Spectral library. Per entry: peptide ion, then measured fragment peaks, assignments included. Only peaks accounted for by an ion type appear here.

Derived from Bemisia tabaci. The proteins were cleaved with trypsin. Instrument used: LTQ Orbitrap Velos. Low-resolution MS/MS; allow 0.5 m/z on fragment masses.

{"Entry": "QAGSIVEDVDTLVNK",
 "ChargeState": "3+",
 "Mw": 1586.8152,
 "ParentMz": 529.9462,
 "peakList": [
  {"productMz": 261.3, "rel_int": 11, "annotation": "y(2)"},
  {"productMz": 400.8, "rel_int": 11, "annotation": "b(8)²⁺"},
  {"productMz": 450.4, "rel_int": 65, "annotation": "b(9)²⁺"},
  {"productMz": 452.4, "rel_int": 11, "annotation": "y(8)²⁺"},
  {"productMz": 457.3, "rel_int": 13, "annotation": "b(5)"},
  {"productMz": 473.5, "rel_int": 10, "annotation": "y(4)"},
  {"productMz": 507.8, "rel_int": 17, "annotation": "b(10)²⁺ or y(9)-H2O²⁺"},
  {"productMz": 516.8, "rel_int": 16, "annotation": "y(9)²⁺"},
  {"productMz": 538.3, "rel_int": 4, "annotation": "b(6)-H2O"},
  {"productMz": 549.3, "rel_int": 5, "annotation": "b(11)-H2O²⁺"},
  {"productMz": 556.3, "rel_int": 27, "annotation": "b(6)"},
  {"productMz": 566.4, "rel_int": 4, "annotation": "y(10)²⁺"},
  {"productMz": 574.3, "rel_int": 21, "annotation": "y(5)"},
  {"productMz": 605.9, "rel_int": 41, "annotation": "b(12)-H2O²⁺"},
  {"productMz": 614.9, "rel_int": 25, "annotation": "b(12)²⁺"},
  {"productMz": 655.5, "rel_int": 12, "annotation": "b(13)-H2O²⁺"},
  {"productMz": 664.4, "rel_int": 44, "annotation": "b(13)²⁺"},
  {"productMz": 667.3, "rel_int": 5, "annotation": "b(7)-H2O"},
  {"productMz": 671.4, "rel_int": 10, "annotation": "y(6)-H2O"},
  {"productMz": 685.3, "rel_int": 14, "annotation": "b(7)"},
  {"productMz": 689.4, "rel_int": 100, "annotation": "y(6)"},
  {"productMz": 690.4, "rel_int": 17, "annotation": "y(6) iso1"},
  {"productMz": 788.4, "rel_int": 9, "annotation": "y(7)"},
  {"productMz": 800.3, "rel_int": 51, "annotation": "b(8)"},
  {"productMz": 801.3, "rel_int": 12, "annotation": "b(8) iso1"},
  {"productMz": 885.5, "rel_int": 4, "annotation": "y(8)-H2O"},
  {"productMz": 903.4, "rel_int": 9, "annotation": "y(8)"}
]}
Posterior probability: 99%

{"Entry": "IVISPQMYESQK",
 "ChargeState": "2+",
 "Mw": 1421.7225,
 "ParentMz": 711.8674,
 "peakList": [
  {"productMz": 213.2, "rel_int": 13, "annotation": "b(2)"},
  {"productMz": 491.3, "rel_int": 10, "annotation": "y(4)"},
  {"productMz": 505.8, "rel_int": 76, "annotation": "y(8)²⁺"},
  {"productMz": 549.3, "rel_int": 24, "annotation": "y(9)²⁺"},
  {"productMz": 596.9, "rel_int": 16, "annotation": "y(10)-H2O²⁺"},
  {"productMz": 605.9, "rel_int": 98, "annotation": "y(10)²⁺"},
  {"productMz": 620.4, "rel_int": 18, "annotation": "b(6)-H2O"},
  {"productMz": 638.3, "rel_int": 7, "annotation": "b(6)"},
  {"productMz": 654.4, "rel_int": 23, "annotation": "y(5)"},
  {"productMz": 655.4, "rel_int": 12, "annotation": "y(5) iso1"},
  {"productMz": 702.7, "rel_int": 81, "annotation": "precursor-H2O²⁺"},
  {"productMz": 785.3, "rel_int": 10, "annotation": "y(6)"},
  {"productMz": 913.4, "rel_int": 6, "annotation": "y(7)"},
  {"productMz": 932.5, "rel_int": 7, "annotation": "b(8)"},
  {"productMz": 1010.3, "rel_int": 100, "annotation": "y(8)"},
  {"productMz": 1011.3, "rel_int": 39, "annotation": "y(8) iso1"},
  {"productMz": 1061.4, "rel_int": 7, "annotation": "b(9)"},
  {"productMz": 1097.3, "rel_int": 91, "annotation": "y(9)"},
  {"productMz": 1098.3, "rel_int": 37, "annotation": "y(9) iso1"},
  {"productMz": 1210.4, "rel_int": 63, "annotation": "y(10)"},
  {"productMz": 1211.5, "rel_int": 30, "annotation": "y(10) iso1"},
  {"productMz": 1276.4, "rel_int": 8, "annotation": "b(11)"},
  {"productMz": 1277.4, "rel_int": 6, "annotation": "b(11) iso1"}
]}
Posterior probability: 99%